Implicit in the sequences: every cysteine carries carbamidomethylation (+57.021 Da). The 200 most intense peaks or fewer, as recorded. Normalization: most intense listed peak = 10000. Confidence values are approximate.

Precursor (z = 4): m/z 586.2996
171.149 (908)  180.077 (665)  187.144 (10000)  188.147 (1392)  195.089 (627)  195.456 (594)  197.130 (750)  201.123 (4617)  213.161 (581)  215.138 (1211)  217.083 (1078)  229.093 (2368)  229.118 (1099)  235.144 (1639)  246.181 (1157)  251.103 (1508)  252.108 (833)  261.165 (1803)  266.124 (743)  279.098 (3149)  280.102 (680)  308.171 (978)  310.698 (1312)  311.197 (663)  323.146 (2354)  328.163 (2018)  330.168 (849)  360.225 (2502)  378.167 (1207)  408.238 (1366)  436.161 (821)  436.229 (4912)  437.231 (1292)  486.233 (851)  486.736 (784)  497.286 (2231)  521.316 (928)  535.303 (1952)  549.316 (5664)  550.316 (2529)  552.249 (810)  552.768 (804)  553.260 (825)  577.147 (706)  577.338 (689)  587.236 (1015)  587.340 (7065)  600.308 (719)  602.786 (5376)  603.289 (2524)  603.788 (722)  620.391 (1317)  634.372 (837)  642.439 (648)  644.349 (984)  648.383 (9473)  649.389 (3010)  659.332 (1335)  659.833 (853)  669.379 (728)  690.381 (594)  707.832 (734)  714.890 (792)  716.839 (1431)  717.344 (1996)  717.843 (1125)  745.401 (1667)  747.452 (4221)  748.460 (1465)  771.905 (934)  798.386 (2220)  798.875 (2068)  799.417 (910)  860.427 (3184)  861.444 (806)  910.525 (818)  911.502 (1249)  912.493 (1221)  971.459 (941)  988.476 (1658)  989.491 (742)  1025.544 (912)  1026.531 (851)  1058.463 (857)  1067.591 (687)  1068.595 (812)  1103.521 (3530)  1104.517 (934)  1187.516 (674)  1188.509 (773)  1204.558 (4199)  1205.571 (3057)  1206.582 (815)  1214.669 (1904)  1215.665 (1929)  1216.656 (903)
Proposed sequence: GAHGIIVVYDITDQDTFHNVK (99%)
Modifications: none; Calculated monoisotopic mass: 2341.1703 Da; Error: -0.4 ppm; Intensity explained: 70%; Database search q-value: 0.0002; Observed mass: 2341.169 Da; Stretches of unproven order: G1-H3, V20-K21
Assigned peaks: 246.18 (y2), 360.23 (y3), 497.29 (y4), 644.35 (y5), 745.40 (y6), 860.43 (y7), 988.48 (y8), 330.17 (y8(3+)), 1103.52 (y9), 1204.56 (y10), 602.79 (y10(2+)), 659.33 (y11(2+)), 716.84 (y12(2+)), 266.12 (b3), 323.15 (b4), 436.23 (b5), 549.32 (b6), 648.38 (b7), 747.45 (b8), 910.53 (b9), 1025.54 (b10), 971.46 (y8-NH3), 486.23 (y8-NH3(2+)), 1187.52 (y10-NH3), 707.83 (y12-H2O(2+)), 408.24 (a5), 620.39 (a7), 187.14 (internal-IT-CO), 195.09 (internal-HG), 197.13 (internal-IT-H2O), 201.12 (internal-DI-CO), 213.16 (internal-IV), 215.14 (internal-IT), 217.08 (internal-TD), 229.12 (internal-DI), 251.10 (internal-YD-CO), 252.11 (internal-HN), 279.10 (internal-YD), 308.17 (internal-HGI), 378.17 (internal-VYD), 188.15 (internal-IT-CO iso1), 280.10 (internal-YD iso1), 437.23 (b5 iso1), 486.74 (y8-NH3(2+) iso1), 550.32 (b6 iso1), 603.29 (y10(2+) iso1), 603.79 (y10(2+) iso2), 649.39 (b7 iso1), 659.83 (y11(2+) iso1), 717.34 (y12(2+) iso1), 717.84 (y12(2+) iso2), 748.46 (b8 iso1), 1104.52 (y9 iso1), 1188.51 (y10-NH3 iso1), 1205.57 (y10 iso1), 1206.58 (y10 iso2)

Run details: Species in the dataset: Ramazzottius varieornatus and Hypsibius exemplaris. The sample: material: storage cells; treatment: starved 48 h. The protease here was trypsin. Precursors were fragmented using HCD; instrument: Orbitrap Exploris 480.